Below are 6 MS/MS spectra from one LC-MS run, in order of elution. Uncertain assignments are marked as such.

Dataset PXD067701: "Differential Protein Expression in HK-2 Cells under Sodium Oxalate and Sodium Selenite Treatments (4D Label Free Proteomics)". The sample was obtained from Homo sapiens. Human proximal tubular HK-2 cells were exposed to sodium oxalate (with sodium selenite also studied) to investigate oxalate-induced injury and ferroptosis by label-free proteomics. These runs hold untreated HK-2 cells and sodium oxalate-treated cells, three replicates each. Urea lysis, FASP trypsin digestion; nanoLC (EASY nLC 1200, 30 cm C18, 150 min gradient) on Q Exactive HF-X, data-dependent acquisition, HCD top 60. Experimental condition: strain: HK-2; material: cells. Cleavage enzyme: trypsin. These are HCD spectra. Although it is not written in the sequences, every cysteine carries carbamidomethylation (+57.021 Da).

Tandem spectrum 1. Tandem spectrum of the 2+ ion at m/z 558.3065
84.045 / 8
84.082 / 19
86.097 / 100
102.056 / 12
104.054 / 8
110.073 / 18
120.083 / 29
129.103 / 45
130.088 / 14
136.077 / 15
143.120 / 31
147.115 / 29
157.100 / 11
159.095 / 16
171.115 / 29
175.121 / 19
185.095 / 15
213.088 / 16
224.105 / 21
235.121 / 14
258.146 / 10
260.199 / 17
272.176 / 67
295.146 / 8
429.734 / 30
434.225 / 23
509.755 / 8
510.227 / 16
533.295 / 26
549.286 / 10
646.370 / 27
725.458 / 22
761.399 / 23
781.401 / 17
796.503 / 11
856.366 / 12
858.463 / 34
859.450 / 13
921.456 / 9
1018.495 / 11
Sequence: GLSPDLVVCR, 99%
Calculated mass: 1114.5805 Da; Precursor error: +16.1 ppm; Stretches of unproven order: G1-L2, V8-C9
Assignments:
175.121: y1
434.225: y3
533.295: y4
646.370: y5
761.399: y6
858.463: y7
429.734: y7^2
171.115: b2
258.146: b3
143.120: a2
157.100: internal SP-CO
185.095: internal SP
213.088: internal PD
86.097: L/I immonium

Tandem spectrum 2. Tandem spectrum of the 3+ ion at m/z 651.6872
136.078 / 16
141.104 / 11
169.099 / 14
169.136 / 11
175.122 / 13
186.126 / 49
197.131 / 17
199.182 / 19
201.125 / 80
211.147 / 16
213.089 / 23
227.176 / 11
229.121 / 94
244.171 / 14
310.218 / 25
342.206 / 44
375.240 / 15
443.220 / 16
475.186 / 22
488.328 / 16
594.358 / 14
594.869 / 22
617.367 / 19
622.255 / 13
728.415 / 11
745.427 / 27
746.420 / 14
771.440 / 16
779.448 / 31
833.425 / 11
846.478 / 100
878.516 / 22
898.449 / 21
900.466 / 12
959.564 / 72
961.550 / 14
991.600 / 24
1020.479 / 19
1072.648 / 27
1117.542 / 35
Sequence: VDVEVPDVSLEGPEGKLK(carb), 35%; VDVEVPDVSLEGPEGK(carb)LK, 5%; something unlisted, 60%
Assignments (best match):
488.328: y4
617.367: y5
771.440: y7
900.466: y8
443.220: b4

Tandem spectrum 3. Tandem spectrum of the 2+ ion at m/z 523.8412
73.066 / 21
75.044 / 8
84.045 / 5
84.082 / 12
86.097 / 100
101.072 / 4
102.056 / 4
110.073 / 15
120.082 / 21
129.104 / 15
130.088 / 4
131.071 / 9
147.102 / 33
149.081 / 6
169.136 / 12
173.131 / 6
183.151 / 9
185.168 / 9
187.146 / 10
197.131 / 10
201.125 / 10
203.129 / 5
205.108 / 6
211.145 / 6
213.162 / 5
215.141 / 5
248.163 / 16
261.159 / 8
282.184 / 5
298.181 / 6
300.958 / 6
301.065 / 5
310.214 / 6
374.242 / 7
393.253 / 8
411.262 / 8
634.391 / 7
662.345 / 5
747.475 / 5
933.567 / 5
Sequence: ISVILFLNK, 90%
Calculated mass: 1045.6536 Da; Precursor error: +13.6 ppm; Stretches of unproven order: L5-F6, N8-K9
Assignments:
261.159: y2
374.242: y3
634.391: y5
747.475: y6
933.567: y8
201.125: b2
130.088: y1-NH3
282.184: b3-H2O
173.131: a2
84.082: K-NH3 immonium
86.097: L/I immonium
120.082: F immonium

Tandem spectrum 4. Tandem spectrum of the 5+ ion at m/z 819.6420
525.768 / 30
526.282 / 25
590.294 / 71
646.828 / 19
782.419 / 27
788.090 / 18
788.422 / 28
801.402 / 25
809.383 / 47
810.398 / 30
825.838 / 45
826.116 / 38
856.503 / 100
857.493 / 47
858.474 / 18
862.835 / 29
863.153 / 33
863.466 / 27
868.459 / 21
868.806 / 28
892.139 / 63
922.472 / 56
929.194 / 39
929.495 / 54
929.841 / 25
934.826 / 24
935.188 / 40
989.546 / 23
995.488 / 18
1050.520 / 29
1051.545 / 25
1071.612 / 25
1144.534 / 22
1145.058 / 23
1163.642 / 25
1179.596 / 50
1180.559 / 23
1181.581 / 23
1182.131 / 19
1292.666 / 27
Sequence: K(carb)LHEEEIQELQAQIQEQHVQIDVDVSKPDLTAALR, 30%; (carb)-KLHEEEIQELQAQIQEQHVQIDVDVSKPDLTAALR, 5%; something unlisted, 65%
Assignments (best match):
856.503: y8
1071.612: y10
788.090: y21^3
868.459: y23^3
892.139: y24^3
934.826: y25^3
809.383: b6
922.472: b7
1050.520: b8
525.768: b8^2
590.294: b9^2
1292.666: b10
646.828: b10^2
810.398: b13^2
995.488: b16^2
801.402: b13-H2O^2
788.422: y21^3+i

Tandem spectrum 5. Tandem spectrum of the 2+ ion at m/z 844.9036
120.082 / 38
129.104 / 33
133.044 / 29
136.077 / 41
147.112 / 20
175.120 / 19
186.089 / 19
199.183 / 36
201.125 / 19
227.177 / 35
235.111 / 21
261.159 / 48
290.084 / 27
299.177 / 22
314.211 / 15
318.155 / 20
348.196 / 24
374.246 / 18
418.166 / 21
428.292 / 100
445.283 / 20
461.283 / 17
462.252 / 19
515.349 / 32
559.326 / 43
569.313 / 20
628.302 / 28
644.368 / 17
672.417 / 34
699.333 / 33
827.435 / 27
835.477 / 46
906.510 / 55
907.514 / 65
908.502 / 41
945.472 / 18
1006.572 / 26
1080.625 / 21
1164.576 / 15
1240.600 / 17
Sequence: MGIM(ox)NSFVNDIFER, 20%; M(ox)GIMNSFVNDIFER, 15%; something unlisted, 65%
Assignments (best match):
175.120: y1
1240.600: y10
120.082: F immonium

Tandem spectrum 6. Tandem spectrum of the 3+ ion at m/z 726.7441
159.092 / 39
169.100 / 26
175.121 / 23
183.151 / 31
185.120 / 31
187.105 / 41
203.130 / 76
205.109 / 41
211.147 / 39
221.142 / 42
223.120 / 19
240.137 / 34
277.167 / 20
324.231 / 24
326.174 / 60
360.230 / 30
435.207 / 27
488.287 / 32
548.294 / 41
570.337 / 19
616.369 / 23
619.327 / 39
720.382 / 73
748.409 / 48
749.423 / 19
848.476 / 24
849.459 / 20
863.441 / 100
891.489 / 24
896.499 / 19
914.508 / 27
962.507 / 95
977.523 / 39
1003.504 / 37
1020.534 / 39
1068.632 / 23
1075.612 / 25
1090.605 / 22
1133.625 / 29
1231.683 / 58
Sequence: VSASPLLYTLIEK(carb)TMQNVK, 40%; something unlisted, 60%
Assignments:
360.230: y3
488.287: y4
619.327: y5
720.382: y6
891.489: y7
1020.534: y8
1133.625: y9
187.105: b2
1003.504: y8-NH3
169.100: b2-H2O
240.137: b3-H2O
914.508: b9-H2O
324.231: internal PLL